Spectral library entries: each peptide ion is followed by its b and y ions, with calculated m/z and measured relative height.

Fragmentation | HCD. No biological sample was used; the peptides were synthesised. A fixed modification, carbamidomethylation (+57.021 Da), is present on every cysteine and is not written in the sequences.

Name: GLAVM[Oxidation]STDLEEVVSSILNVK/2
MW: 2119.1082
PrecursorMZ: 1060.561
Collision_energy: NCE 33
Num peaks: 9
147.113 37 y1
171.113 11 b2
341.218 4 b4
473.308 100 y4
488.254 2 b5
586.392 79 y5
1534.730 54 b15
1647.815 16 b16
1760.899 5 b17

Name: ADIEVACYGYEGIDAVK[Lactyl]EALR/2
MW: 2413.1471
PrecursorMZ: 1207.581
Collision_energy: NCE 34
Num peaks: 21
175.119 22 y1
187.071 4 b2
288.203 8 y2
300.155 33 b3
359.240 20 y3
429.198 43 b4
488.283 15 y4
528.266 22 b5
599.304 11 b6
688.399 30 y5
787.467 11 y6
858.504 67 y7
973.531 36 y8
979.419 3 b9
1086.615 10 y9
1143.637 70 y10
1272.679 44 y11
1435.743 29 y12
1492.764 100 y13
1655.828 41 y14
1926.879 2 b17

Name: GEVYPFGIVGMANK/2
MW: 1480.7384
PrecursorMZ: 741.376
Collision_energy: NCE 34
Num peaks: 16
147.113 10 y1
187.071 82 b2
261.156 12 y2
286.140 72 b3
332.193 11 y3
449.203 2 b4
463.233 10 y4
517.279 19 y10 2+
520.255 38 y5
598.810 4 y11 2+
619.323 37 y6
732.407 3 y7
789.429 38 y8
936.497 29 y9
1033.550 100 y10
1196.613 12 y11